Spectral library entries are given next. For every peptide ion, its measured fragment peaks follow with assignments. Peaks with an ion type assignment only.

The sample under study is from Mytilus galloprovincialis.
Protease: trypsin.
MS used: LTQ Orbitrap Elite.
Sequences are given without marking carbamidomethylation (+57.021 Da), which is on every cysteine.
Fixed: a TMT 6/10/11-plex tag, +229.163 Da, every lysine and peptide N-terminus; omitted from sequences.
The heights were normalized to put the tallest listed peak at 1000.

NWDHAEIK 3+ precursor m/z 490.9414
110.069 [521] [imm. H]
230.170 [308] [cleaved tag]
344.212 [119] [b1]
376.275 [370] [y1]
530.292 [49] [b2]
600.391 [47] [y3-18]
618.401 [179] [y3]
645.318 [1000] [b3]
689.438 [252] [y4]
Assignment confidence: 99%

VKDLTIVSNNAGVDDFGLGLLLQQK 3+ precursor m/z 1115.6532
120.080 [109] [imm. F]
171.112 [47] [internal-GL]
186.086 [51] [internal-NA]
202.081 [62] [internal-SN]
230.169 [601] [cleaved tag]
284.195 [87] [internal-LGL]
301.242 [70] [a1]
316.123 [69] [internal-SNN]
376.274 [410] [y1]
397.281 [47] [internal-LGLL]
487.304 [91] [y2-17]
504.332 [636] [y2]
564.873 [89] [b6(2+)]
614.377 [55] [y3-18]
615.365 [292] [y3-17]
632.391 [612] [y3]
686.494 [78] [b2]
745.474 [858] [y4]
771.963 [65] [b10(2+)]
801.520 [500] [b3]
835.990 [50] [b12(2+)]
841.522 [93] [y5-17]
858.558 [706] [y5]
914.603 [256] [b4]
971.636 [316] [y6]
987.650 [120] [a5]
998.629 [58] [b5-17]
1011.631 [98] [y7-17]
1015.650 [812] [b5]
1028.662 [1000] [y7]
1100.733 [211] [a6]
1110.725 [60] [b6-18]
1128.736 [804] [b6]
1141.735 [219] [y8]
1198.765 [576] [y9]
1227.810 [725] [b7]
1296.826 [71] [b8-18]
1314.819 [123] [b8]
1345.829 [269] [y10]
1428.883 [299] [b9]
1460.851 [137] [y11]
1542.902 [211] [b10]
1575.886 [167] [y12]
1576.900 [179] [y12 isotope]
1670.964 [84] [b12]
1803.002 [72] [y15]
Assignment confidence: 99%

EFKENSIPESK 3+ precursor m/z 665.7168
230.170 [532] [cleaved tag]
331.218 [29] [a1]
359.213 [85] [b1]
376.276 [146] [y1]
463.308 [221] [y2]
592.351 [141] [y3]
689.404 [1000] [y4]
802.487 [28] [y5]
889.517 [31] [y6]
1003.559 [48] [y7]
1106.619 [73] [b5]
1132.603 [52] [y8]
1165.662 [197] [a6]
1193.664 [221] [b6]
1278.753 [55] [a7]
1306.737 [35] [b7]
Assignment confidence: 99%

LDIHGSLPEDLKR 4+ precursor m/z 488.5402
158.093 [15] [y1-17]
167.093 [13] [internal-HG-28]
173.128 [17] [internal-SL-28]
175.119 [107] [y1]
195.087 [43] [internal-HG]
199.108 [23] [internal-PE-28]
201.123 [13] [internal-SL]
223.155 [16] [internal-IH-28]
227.102 [20] [internal-PE]
230.170 [172] [cleaved tag]
251.150 [18] [internal-IH]
282.120 [23] [internal-HGS]
315.260 [35] [a1]
342.129 [51] [internal-PED]
343.255 [76] [b1]
383.227 [13] [b5(2+)]
395.203 [15] [internal-IHGS]
458.281 [1000] [b2]
471.351 [13] [internal-LK]
515.350 [20] [y2-17]
543.371 [124] [a3]
571.365 [352] [b3]
586.377 [13] [internal-DLK]
628.434 [18] [y3-17]
708.426 [19] [b4]
743.462 [34] [y4-17]
834.468 [15] [b6-18]
852.475 [20] [b6]
872.507 [47] [y5-17]
889.529 [14] [y5]
969.558 [78] [y6-17]
986.584 [207] [y6]
1243.720 [103] [y9]
Assignment confidence: 99%